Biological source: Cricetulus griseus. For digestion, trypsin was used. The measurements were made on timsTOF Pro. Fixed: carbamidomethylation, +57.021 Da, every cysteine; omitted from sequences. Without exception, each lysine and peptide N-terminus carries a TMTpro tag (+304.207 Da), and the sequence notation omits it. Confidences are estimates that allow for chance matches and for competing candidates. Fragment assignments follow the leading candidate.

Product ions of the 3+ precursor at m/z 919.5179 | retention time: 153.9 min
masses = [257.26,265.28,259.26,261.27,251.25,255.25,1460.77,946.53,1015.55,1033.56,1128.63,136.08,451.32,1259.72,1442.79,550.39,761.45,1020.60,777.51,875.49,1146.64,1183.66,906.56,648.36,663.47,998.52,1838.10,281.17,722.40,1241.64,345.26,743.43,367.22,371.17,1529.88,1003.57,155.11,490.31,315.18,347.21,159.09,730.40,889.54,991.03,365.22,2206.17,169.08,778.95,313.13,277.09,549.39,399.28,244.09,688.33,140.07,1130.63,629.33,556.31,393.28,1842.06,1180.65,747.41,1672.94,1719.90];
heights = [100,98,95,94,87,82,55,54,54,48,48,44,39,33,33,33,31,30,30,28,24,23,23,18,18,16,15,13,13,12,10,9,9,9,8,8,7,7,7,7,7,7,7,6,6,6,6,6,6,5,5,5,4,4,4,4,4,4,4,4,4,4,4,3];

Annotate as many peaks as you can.
y1 451.32, y2 550.39, y3 663.47, y4 777.51, y5 906.56, y6 1020.60, y7 1183.66, b4 648.36, b5 761.45, b6 875.49, b7 946.53, b8 1033.56, b9 1146.64, b10 1259.72, y5-NH3 889.54, y6-NH3 1003.57, b8-H2O 1015.55, b9-H2O 1128.63, b12-H2O 1442.79, internal NE 244.09, Y immonium 136.08

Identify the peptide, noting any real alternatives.
ANGTLNASILNSLYNENLVK 0.99

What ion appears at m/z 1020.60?
The peak at m/z 1020.60 is y6: the last 6 residues (NENLVK), charge 1+.

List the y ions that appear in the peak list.
y1, y2, y3, y4, y5, y6 and y7.

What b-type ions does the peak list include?
b4, b5, b6, b7, b8, b9 and b10.